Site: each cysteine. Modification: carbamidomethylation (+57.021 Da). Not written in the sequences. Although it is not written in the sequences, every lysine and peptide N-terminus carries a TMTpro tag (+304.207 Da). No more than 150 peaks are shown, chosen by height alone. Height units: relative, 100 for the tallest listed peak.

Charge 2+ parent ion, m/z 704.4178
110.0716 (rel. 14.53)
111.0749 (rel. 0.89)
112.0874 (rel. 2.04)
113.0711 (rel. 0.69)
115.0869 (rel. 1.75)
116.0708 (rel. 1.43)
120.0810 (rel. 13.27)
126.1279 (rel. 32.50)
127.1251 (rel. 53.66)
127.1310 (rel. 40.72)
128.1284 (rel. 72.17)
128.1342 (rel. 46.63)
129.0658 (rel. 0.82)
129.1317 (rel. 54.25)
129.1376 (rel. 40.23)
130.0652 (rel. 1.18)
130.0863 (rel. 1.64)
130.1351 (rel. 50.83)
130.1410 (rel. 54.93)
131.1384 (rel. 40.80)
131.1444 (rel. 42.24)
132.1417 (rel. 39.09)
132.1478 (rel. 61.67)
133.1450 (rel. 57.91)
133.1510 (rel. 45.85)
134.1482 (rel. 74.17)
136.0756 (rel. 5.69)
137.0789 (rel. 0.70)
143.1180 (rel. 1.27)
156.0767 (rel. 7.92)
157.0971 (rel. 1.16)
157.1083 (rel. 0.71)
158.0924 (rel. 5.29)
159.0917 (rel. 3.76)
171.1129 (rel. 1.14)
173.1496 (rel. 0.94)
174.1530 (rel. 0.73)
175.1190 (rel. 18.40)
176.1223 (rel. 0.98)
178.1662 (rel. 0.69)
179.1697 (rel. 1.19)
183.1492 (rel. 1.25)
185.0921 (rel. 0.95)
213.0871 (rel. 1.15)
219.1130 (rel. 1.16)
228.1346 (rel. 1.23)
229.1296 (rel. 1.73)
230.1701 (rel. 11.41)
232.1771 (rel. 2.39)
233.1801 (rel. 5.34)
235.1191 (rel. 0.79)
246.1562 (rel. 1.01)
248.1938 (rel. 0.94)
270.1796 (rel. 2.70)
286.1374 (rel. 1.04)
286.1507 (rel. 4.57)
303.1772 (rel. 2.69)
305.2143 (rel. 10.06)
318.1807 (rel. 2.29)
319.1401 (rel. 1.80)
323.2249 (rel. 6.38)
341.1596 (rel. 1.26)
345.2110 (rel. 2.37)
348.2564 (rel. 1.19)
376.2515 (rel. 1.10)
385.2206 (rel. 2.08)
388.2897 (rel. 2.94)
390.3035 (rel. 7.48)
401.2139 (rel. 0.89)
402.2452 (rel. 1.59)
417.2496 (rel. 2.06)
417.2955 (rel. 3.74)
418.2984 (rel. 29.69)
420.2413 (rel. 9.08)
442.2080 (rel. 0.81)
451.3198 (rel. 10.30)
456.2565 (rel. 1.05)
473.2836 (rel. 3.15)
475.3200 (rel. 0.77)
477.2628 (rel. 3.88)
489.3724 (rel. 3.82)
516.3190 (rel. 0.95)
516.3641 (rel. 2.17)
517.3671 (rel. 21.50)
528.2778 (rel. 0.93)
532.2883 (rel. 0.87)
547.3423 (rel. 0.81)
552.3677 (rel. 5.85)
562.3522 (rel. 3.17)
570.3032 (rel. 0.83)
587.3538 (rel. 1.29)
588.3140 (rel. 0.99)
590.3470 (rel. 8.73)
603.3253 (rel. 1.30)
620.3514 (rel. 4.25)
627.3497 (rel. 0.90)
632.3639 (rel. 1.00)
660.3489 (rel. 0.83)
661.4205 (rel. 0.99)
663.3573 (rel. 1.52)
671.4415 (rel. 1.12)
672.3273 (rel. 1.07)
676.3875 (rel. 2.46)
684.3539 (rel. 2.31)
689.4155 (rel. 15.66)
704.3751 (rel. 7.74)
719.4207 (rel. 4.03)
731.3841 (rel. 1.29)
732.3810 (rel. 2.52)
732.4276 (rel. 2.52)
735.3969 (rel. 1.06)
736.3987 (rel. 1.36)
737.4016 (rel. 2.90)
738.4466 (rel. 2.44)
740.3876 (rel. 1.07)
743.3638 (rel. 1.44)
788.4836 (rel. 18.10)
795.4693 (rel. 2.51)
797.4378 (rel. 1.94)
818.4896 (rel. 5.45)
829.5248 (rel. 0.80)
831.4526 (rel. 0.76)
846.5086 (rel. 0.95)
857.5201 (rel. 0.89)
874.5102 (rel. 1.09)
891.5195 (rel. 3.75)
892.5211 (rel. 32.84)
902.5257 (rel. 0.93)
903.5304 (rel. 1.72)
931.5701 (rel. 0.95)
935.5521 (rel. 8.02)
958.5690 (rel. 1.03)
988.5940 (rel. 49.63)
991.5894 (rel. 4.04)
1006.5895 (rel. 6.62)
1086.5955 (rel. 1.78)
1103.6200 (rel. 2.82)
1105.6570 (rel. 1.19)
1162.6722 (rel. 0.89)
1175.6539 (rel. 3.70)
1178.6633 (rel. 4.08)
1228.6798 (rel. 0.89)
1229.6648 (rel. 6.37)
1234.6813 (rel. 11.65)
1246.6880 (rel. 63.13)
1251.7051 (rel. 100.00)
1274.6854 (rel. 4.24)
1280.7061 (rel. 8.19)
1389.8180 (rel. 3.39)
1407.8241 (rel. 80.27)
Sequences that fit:
#1 N(+0.98)GIVVFAVGAR	99%
Formula: C58[13C]7H107N15[15N]2O17
Share of listed intensity explained: 70%
Bonds covered: 10 of 10
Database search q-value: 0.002
Protein's organism: Python bivittatus
Measured neutral mass: 1406.821 Da
Matched peaks: immonium R-17 = 112.09, immonium F = 120.08, tag reporter = 126.13, tag reporter = 127.13, tag reporter = 127.13, tag reporter = 128.13, tag reporter = 128.13, tag reporter = 129.13, tag reporter = 129.14, tag reporter = 130.14, tag reporter = 130.14, tag reporter = 131.14, tag reporter = 131.14, tag reporter = 132.14, tag reporter = 132.15, tag reporter = 133.15, tag reporter = 133.15, tag reporter = 134.15, y1-18 = 157.11, y1-17 = 158.09, y1 = 175.12, y1+i = 176.12, internal AVG = 228.13, y2-17 = 229.13, y2 = 246.16, internal GIV = 270.18, y3-17 = 286.15, y3 = 303.18, whole tag = 305.21, internal VFA = 318.18, y4-17 = 385.22, y4 = 402.25, internal VVFA = 417.25, b1 = 420.24, y5-17 = 456.26, y5 = 473.28, b2 = 477.26, a3 = 562.35, b3 = 590.35, y6-17 = 603.33, y6 = 620.35, a4 = 661.42, b4 = 689.42, y7 = 719.42, b5 = 788.48, y8 = 818.49, y9 = 931.57, b6 = 935.55, y10 = 988.59, b7 = 1006.59, b8 = 1105.66, b9 = 1162.67, p = 1407.82

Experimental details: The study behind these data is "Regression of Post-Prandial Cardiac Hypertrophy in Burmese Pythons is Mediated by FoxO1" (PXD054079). This one is from Python bivittatus. Sample conditions: material: heart ventricle tissue; mixed: pooled feeding timepoints (TMT multiplex). The digesting enzyme was trypsin. Source instrument: Q Exactive HF-X. Note that fragments of known charge are reported as if singly charged.